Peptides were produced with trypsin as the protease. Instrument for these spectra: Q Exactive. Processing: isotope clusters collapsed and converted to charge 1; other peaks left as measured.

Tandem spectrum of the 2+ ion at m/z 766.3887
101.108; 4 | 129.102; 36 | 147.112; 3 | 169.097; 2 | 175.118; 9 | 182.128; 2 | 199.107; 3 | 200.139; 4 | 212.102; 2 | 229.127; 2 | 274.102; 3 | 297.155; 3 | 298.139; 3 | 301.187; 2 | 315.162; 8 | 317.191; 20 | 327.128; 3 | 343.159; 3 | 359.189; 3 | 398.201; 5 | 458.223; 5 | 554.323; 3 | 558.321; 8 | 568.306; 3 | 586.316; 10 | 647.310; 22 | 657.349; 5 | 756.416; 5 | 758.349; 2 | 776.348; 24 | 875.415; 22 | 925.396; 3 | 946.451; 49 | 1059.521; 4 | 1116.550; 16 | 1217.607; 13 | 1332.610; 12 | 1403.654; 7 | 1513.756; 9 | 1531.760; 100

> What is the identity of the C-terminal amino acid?
Arginine, R.

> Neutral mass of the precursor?
The m/z less the proton mass (1.00728), all multiplied by 2, is 1530.763 Da.

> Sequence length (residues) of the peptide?
Length: 16 residues.

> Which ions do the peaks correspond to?
a1 101.108 | y1 175.118 | b2-18 182.128 | b2 200.139 | y2-17 229.127 | internal DTG 274.102 | b3-18 297.155 | b3-17 298.139 | b3 315.162 | y3 317.191 | b4-18 398.201 | a6 558.321 | b6-18 568.306 | b6 586.316 | y7 647.310 | b7 657.349 | b8 756.416 | y8-18 758.349 | y8 776.348 | y9 875.415 | y10 946.451 | y11 1059.521 | y12 1116.550 | y13 1217.607 | y14 1332.610 | y15 1403.654 | p 1531.760

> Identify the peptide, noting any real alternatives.
KADTGIAVEGASDAAR
Confidence: very high
Other candidates: none

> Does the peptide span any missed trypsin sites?
The peptide has 1, after K1.

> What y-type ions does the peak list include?
y1, y3, y7, y8, y9, y10, y11, y12, y13, y14 and y15.

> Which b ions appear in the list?
b2, b3, b6, b7 and b8.

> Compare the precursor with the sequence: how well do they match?
The theoretical m/z is 766.3892, which gives an error of -0.6 ppm.